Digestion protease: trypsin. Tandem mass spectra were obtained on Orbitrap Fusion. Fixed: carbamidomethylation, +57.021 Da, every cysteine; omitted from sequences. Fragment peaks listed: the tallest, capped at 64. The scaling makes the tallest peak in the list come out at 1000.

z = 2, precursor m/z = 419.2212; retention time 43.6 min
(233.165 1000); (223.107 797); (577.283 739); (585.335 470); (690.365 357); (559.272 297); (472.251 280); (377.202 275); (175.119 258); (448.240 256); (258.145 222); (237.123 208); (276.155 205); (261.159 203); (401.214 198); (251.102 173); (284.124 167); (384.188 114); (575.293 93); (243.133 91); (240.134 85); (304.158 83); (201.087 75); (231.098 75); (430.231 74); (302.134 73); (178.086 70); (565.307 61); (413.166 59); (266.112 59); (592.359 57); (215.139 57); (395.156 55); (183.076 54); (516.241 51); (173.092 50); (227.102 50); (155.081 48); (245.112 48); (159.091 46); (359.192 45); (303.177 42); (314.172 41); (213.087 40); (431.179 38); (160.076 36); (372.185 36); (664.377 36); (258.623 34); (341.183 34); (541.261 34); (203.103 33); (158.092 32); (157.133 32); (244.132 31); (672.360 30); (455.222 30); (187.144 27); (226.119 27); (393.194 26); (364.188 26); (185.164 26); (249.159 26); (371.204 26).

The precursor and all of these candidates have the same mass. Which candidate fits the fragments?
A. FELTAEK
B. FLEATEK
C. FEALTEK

Candidate B, FLEATEK.

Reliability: 99%
What each peak is:
int AT-H2O: 155.081
int AT: 173.092
int EA-H2O: 183.076
int EA: 201.087
int TE-CO: 203.103
int TE-H2O: 213.087
int LE-CO: 215.139
int TE: 231.098
a2: 233.165
int LE: 243.133
y2-H2O: 258.145
b2: 261.159
y2: 276.155
int EAT-H2O: 284.124
int EAT: 302.134
int LEA: 314.172
y3-H2O: 359.192
y3: 377.202
y4-H2O: 430.231
int EATE: 431.179
y4: 448.240
y5-H2O: 559.272
y5: 577.283
y6-H2O: 672.360
y6: 690.365